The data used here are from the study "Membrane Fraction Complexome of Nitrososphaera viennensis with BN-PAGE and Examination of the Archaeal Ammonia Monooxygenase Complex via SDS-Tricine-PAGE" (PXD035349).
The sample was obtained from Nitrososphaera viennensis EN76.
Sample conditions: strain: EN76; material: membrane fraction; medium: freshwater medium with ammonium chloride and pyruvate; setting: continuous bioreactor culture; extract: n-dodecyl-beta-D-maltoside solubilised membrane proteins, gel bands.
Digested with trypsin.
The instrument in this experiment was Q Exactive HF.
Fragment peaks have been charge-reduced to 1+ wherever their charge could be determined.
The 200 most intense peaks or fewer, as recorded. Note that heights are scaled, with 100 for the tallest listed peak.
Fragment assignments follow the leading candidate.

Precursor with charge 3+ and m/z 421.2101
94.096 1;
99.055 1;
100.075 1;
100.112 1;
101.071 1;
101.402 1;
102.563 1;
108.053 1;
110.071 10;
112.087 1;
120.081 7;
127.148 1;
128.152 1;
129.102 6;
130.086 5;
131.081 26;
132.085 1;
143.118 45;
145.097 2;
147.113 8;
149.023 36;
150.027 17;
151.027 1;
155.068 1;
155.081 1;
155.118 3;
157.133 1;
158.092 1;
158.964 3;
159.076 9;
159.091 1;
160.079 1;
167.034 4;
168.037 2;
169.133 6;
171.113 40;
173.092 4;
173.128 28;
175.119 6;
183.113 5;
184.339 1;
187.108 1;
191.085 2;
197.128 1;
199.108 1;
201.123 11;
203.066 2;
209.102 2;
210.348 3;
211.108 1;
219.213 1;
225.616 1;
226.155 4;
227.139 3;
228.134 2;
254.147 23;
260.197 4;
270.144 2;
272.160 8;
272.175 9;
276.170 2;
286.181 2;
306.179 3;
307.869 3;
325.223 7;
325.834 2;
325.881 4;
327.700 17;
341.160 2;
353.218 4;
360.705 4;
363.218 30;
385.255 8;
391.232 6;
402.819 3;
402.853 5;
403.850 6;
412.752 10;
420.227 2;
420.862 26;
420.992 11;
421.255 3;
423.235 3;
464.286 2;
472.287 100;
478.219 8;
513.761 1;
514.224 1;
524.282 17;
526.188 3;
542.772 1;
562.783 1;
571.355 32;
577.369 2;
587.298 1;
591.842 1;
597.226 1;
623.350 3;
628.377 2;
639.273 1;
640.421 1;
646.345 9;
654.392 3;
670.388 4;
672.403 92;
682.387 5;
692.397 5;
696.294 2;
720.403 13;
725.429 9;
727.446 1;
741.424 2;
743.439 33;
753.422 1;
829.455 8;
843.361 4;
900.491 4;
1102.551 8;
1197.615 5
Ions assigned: [(175.119, "y1 +R"), (423.235, "y3 +FT"), (524.282, "y4 +T"), (623.350, "y5 +V"), (720.403, "y6 +P"), (360.705, "y6++"), (639.273, "b5"), (158.092, "y1-NH3"), (513.761, "y8-NH3++"), (155.081, "b2-CH4SO"), (341.160, "b3-CH4SO"), (478.219, "b4-CH4SO"), (191.085, "a2"), (110.071, "immonium H"), (112.087, "immonium R-NH3"), (120.081, "immonium F"), (159.091, "immonium W")]
Interpretation: M(ox)AWHPVTFTR, probability 90%
Modified residues: oxidation on M1
Elemental formula: C58H84N16O14S
Bond coverage: 5 of 9
Protein: succinate dehydrogenase (sdhA, A0A060HMQ1)
Taxon: Nitrososphaera viennensis
Observed mass: 1260.608 Da